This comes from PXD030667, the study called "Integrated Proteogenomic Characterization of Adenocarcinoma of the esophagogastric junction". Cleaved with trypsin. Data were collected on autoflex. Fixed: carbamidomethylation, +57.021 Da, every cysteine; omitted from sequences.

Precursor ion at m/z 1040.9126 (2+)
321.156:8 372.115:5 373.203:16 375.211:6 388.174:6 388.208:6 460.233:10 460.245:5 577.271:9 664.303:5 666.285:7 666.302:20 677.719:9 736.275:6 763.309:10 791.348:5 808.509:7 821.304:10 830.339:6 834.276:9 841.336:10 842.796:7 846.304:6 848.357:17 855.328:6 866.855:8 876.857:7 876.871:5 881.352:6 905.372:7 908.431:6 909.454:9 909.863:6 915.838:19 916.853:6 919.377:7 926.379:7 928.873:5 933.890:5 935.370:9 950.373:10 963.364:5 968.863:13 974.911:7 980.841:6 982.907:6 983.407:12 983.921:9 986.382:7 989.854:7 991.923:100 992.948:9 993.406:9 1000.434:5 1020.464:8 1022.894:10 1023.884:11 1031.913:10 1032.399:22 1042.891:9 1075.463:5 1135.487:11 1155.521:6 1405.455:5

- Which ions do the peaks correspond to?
  373.203,y3 +PEK
460.245,y4 +S
791.348,y7 +ESD
848.357,y8 +G
915.838,y15^2
388.208,b3 +LHH
666.302,b5 +YD
830.339,y8-18
866.855,y15-98^2
935.370,y16-98^2
1020.464,b8-98
1135.487,b9-98
846.304,b14-17^2
991.923,p-98^2
1031.913,p-18^2
1032.399,p-17^2

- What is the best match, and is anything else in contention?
  LHHYDERS[Phospho]DGESDSPEK
Estimated confidence: high
Not ruled out: nothing close